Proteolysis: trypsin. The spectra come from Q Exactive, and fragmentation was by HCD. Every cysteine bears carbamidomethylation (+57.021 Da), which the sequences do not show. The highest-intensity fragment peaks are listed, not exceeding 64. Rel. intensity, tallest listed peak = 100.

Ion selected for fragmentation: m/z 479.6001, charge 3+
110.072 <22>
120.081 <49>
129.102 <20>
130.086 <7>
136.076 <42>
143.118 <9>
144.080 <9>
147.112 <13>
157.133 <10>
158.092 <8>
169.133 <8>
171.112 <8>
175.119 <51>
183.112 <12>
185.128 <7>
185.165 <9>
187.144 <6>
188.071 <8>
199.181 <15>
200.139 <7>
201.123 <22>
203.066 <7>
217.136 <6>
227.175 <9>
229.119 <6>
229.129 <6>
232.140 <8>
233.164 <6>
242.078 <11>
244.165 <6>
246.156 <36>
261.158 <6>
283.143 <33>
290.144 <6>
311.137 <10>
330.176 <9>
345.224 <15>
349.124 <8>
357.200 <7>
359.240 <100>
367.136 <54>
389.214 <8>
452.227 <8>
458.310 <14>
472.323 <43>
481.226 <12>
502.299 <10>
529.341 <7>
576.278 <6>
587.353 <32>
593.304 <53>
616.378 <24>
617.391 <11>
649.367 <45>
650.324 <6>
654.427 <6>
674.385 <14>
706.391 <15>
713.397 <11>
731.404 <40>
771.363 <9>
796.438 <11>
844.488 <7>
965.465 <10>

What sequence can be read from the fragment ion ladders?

The 3+ precursor ion, m/z 479.6001, has neutral mass 1435.778 Da.

y series, reading in from the C-terminus, initial value water plus a proton (19.018):
y1 175.119: +156.101 = R
y2 246.156: +71.037 = A
y3 359.240: +113.084 = L/I
y4 472.323: +113.083 = L/I
y5 587.353: +115.030 = D
y6 674.385: +87.032 = S
y7 731.404: +57.019 = G
y8 844.488: +113.084 = L/I
How far from the last y ion to MH+? 592.30 = unidentified residues

b ladder, starting at 1.007 for a proton, read from the N-terminus:
b? 367.136: +366.129 = unidentified residues
b? 593.304: +226.168 = perhaps L/I + L/I
b? 706.391: +113.087 = L/I
b? 965.465: +259.074 = unidentified residues

Combined: [gap 366.129][gap 226.168]LGSDLLAR. These steps give only the mass of each gap. Any L could be I.

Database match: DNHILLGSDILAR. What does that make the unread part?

366.129 = DNH (calculated 366.129)
226.168 = IL (calculated 226.168)
The peptide's calculated mass is 1435.778 Da.

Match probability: 99%
Fragment annotation: H immonium (110.07); int LG-CO (143.12); int LA-CO (157.13); y1-NH3 (158.09); int LG (171.11); y1 (175.12); int LA (185.13); int IL-CO (199.18); int DI-CO (201.12); int SD (203.07); int IL (227.18); int DI (229.12); y2-NH3 (229.13); y2 (246.16); b3-H2O (349.12); y7-H2O²⁺ (357.20); y3 (359.24); b3 (367.14); y4 (472.32); b5-NH3 (576.28); y5 (587.35); b5 (593.30); y6 (674.39); b6 (706.39); y7-H2O (713.40); y7 (731.40); y8 (844.49); b9 (965.47)